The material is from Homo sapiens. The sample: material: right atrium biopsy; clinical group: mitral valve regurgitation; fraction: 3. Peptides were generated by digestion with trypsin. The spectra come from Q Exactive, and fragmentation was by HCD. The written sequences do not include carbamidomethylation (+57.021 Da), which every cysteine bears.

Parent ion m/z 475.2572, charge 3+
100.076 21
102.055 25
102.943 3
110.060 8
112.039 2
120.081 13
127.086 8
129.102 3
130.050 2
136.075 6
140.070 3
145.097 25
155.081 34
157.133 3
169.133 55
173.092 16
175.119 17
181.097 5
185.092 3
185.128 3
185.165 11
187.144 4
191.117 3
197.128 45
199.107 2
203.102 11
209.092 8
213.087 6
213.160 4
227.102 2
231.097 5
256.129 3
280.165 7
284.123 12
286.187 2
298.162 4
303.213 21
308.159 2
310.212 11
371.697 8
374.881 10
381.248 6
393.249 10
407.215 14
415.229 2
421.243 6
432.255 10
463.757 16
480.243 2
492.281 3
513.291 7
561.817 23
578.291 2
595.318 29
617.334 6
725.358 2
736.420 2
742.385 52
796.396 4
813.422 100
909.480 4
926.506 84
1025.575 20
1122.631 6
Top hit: ATEPVIAFYEKR
Estimated probability: 0.99
Modified residues: none
Monoisotopic mass: 1422.7507 Da
Mass error: -0.7 ppm
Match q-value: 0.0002
From protein: Adenylate kinase isoenzyme 1 (AK1, P00568)
Location: 156-167
Species: Homo sapiens
Stretches of unproven order: A1-T2
Fragment ions:
  102.055 E immonium
  120.081 F immonium
  136.075 Y immonium
  145.097 a2+
  155.081 b2-H2O+
  157.133 int IA-CO
  169.133 int PV-CO
  173.092 b2+
  175.119 y1+
  185.128 int IA
  185.165 int VI-CO
  197.128 int PV
  199.107 int EP-CO
  203.102 int TE-CO
  209.092 int EP-H2O
  213.087 int TE-H2O
  213.160 int VI
  227.102 int EP
  231.097 int TE
  284.123 b3-H2O+
  286.187 y2-NH3+
  298.162 y4++
  303.213 y2+
  310.212 int PVI
  371.697 y5++
  374.881 y9+++
  381.248 int PVIA
  407.215 y6++
  415.229 y3-NH3+
  432.255 y3+
  463.757 y7++
  480.243 b5-H2O+
  513.291 y8++
  561.817 y9++
  578.291 y4-NH3+
  595.318 y4+
  617.334 y10-H2O++
  725.358 y5-NH3+
  742.385 y5+
  796.396 y6-NH3+
  813.422 y6+
  909.480 y7-NH3+
  926.506 y7+
  1025.575 y8+
  1122.631 y9+